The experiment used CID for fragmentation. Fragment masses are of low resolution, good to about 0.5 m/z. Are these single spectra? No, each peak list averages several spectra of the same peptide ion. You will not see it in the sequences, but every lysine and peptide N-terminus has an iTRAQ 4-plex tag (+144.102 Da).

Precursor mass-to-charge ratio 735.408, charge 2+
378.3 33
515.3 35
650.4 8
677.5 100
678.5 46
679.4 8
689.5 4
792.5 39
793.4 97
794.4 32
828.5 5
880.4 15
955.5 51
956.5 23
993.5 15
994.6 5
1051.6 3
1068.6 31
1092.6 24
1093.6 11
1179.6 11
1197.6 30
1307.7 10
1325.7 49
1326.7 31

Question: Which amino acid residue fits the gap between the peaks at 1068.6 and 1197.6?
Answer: The separation is 129.0, consistent with glutamate (E) at residue mass 129.0.

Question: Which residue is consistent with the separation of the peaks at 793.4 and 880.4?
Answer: gap=87.0; residue=serine (S); residue mass=87.0

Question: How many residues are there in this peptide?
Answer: The peptide is 10 residues long.

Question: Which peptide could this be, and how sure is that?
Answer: QELYDSLVSK
ID confidence: confident

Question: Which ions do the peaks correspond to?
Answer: y5 = 677.5, b5 = 793.4, y7 = 955.5, y6 = 792.5, b3 = 515.3, y2 = 378.3, b5 isotope = 794.4, y8 = 1068.6, y9 = 1197.6, b8 = 1092.6, y7 isotope = 956.5, b6 = 880.4, b7 = 993.5, b8 isotope = 1093.6, b9 = 1179.6, a4 = 650.4, b7 isotope = 994.6, y8-NH3 = 1051.6

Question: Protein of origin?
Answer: Aspartate aminotransferase, chloroplastic (ASP5, P46248), residues 375 to 384.